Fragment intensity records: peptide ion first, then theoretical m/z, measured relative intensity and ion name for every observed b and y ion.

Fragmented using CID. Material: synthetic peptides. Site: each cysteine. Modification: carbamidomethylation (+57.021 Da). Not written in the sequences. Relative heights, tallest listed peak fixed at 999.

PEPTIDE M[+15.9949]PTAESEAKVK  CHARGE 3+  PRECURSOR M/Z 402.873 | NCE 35
530.753 = 999 "b10++"
331.198 = 709 "y6++"
481.761 = 580 "y9++"
223.160 = 451 "y4++"
445.313 = 354 "y4"
245.095 = 322 "b2"
546.223 = 258 "b5"
346.143 = 226 "b3"
431.237 = 193 "y8++"
246.181 = 129 "y2"
374.276 = 129 "y3"
395.719 = 97 "y7++"
147.113 = 64 "y1"
287.682 = 64 "y5++"
417.180 = 64 "b4"
574.356 = 64 "y5"
633.255 = 64 "b6"
661.388 = 64 "y6"
762.297 = 64 "b7"

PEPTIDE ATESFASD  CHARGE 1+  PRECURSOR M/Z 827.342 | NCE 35
607.272 = 999 "b6"
694.304 = 779 "b7"
536.235 = 400 "b5"
526.214 = 260 "y5"
655.257 = 180 "y6"
439.182 = 160 "y4"
389.167 = 100 "b4"
292.114 = 40 "y3"
302.135 = 40 "b3"

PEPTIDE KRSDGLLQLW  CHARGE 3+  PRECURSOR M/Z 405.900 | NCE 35
506.301 = 999 "b9++"
205.097 = 160 "y1"
449.759 = 140 "b8++"
318.181 = 40 "y2"

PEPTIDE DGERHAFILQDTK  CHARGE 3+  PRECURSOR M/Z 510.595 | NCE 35
641.812 = 999 "b11++"
491.246 = 789 "y4"
248.160 = 370 "y2"
604.330 = 360 "y5"
692.336 = 360 "b12++"
584.299 = 330 "b10++"
407.186 = 290 "b7++"
463.728 = 250 "b8++"
717.414 = 230 "y6"
333.651 = 150 "b6++"
595.258 = 130 "b5"
520.270 = 110 "b9++"
666.295 = 110 "b6"
864.483 = 100 "y7"
926.448 = 90 "b8"
707.875 = 80 "y12++"
813.364 = 80 "b7"
468.263 = 70 "y8++"
298.133 = 60 "b5++"
614.844 = 60 "y10++"
458.199 = 50 "b4"
432.745 = 40 "y7++"
679.365 = 40 "y11++"
363.187 = 30 "y3"
147.113 = 20 "y1"
359.211 = 20 "y6++"
536.793 = 20 "y9++"
935.520 = 20 "y8"
1039.532 = 20 "b9"
229.603 = 10 "b4++"